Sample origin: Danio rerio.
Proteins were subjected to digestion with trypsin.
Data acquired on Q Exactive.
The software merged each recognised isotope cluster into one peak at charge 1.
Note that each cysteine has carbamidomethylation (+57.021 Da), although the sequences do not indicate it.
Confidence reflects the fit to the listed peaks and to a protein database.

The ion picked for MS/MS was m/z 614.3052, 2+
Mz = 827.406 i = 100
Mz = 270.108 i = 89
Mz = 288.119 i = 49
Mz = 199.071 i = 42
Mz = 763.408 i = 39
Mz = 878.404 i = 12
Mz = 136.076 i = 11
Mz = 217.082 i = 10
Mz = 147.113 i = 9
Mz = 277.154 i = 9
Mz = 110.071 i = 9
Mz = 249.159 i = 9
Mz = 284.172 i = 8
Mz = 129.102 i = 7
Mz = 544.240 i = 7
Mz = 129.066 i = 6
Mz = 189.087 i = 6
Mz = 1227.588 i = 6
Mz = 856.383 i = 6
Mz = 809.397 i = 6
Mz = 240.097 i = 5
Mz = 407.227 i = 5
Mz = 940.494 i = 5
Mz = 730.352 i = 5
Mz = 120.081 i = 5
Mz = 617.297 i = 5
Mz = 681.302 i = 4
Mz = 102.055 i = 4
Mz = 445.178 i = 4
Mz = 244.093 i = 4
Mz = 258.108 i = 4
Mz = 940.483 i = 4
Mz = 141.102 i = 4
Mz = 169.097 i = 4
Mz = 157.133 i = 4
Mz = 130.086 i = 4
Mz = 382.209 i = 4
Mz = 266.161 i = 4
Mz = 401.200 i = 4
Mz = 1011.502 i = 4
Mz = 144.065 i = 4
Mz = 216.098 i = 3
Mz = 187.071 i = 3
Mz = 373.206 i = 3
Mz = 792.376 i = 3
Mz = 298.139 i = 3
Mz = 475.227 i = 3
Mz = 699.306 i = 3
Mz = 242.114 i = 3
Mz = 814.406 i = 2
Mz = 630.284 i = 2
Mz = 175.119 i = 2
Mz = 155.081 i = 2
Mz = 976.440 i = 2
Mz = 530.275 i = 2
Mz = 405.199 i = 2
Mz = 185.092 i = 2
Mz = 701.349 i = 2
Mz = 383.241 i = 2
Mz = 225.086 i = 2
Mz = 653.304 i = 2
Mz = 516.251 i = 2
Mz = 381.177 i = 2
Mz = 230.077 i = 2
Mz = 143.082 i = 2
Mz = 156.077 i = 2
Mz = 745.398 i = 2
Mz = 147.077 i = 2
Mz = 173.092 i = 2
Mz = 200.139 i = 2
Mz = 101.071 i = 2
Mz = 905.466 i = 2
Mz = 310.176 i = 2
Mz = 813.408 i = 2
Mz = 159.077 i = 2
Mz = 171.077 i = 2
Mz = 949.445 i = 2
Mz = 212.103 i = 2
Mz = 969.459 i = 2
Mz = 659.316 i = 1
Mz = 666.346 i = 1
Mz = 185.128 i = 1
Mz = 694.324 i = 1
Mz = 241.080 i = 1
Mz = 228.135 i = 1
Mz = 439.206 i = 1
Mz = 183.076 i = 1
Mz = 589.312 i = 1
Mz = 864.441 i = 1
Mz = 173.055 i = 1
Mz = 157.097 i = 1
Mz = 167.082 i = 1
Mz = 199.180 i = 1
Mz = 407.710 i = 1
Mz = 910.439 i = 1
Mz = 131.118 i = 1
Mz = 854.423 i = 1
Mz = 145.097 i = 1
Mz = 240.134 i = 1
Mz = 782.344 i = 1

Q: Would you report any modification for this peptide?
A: Yes, it carries oxidation on M8.

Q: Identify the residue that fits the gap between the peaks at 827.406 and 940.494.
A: They sit 113.088 apart, and that matches leucine or isoleucine (L/I) (residue mass 113.084).

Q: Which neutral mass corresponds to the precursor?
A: In daltons, 1226.596, from (m/z − 1.00728) × 2.

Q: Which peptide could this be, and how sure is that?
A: DTALPAEM(ox)VHK
Assignment confidence: firm, 99%

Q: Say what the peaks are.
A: 102.06 (imm E); 110.07 (imm H); 129.10 (y1-18); 130.09 (y1-17); 141.10 (int. PA-28); 145.10 (int. TA-28); 147.11 (y1); 155.08 (int. TA-18); 157.13 (int. AL-28); 169.10 (int. PA); 173.09 (int. TA); 185.13 (int. AL); 189.09 (a2); 199.07 (b2-18); 217.08 (b2); 266.16 (y2-18); 270.11 (b3-18); 284.17 (y2); 288.12 (b3); 298.14 (int. PAE); 373.21 (a4); 383.24 (y3); 401.20 (b4); 405.20 (y7-18^2+); 445.18 (int. PAEM(ox)); 530.28 (y4); 544.24 (int. PAEM(ox)V); 659.32 (y5); 681.30 (int. PAEM(ox)VH); 730.35 (y6); 763.41 (y7-64); 809.40 (y7-18); 827.41 (y7); 940.49 (y8)

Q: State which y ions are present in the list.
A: y1, y2, y3, y4, y5, y6, y7 and y8.

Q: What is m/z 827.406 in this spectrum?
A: The annotation at m/z 827.406 is y7, which stands for the last 7 residues (PAEMVHK), charge 1+.